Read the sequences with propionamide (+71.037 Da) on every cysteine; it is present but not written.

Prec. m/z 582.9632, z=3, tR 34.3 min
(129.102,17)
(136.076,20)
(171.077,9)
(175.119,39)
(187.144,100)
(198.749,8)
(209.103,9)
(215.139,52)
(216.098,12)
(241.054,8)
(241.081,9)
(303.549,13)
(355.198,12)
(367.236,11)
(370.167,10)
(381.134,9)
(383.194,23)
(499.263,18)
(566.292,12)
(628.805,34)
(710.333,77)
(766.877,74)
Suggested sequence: TIIYGSDNRPSGVPDR
Reliability: 90%
Modifications: none
Matched intensity: 72%
Bond coverage: 5 of 15
Taxon: Bos taurus
Order taken from the database: T1-I2, G5-D7, N8-D15
Peak assignments: 136.076 -> imm. Y, 175.119 -> y1, 187.144 -> a2, 215.139 -> b2, 499.263 -> y9^2, 628.805 -> y12^2, 710.333 -> y13^2, 766.877 -> y14^2

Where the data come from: Sample species: Bos taurus. Experimental condition: strain: German Holstein; material: kidney cortex and medulla; medium: total mixed ration, 15% crude protein. Digestion was done with trypsin. Data acquired on Q Exactive HF.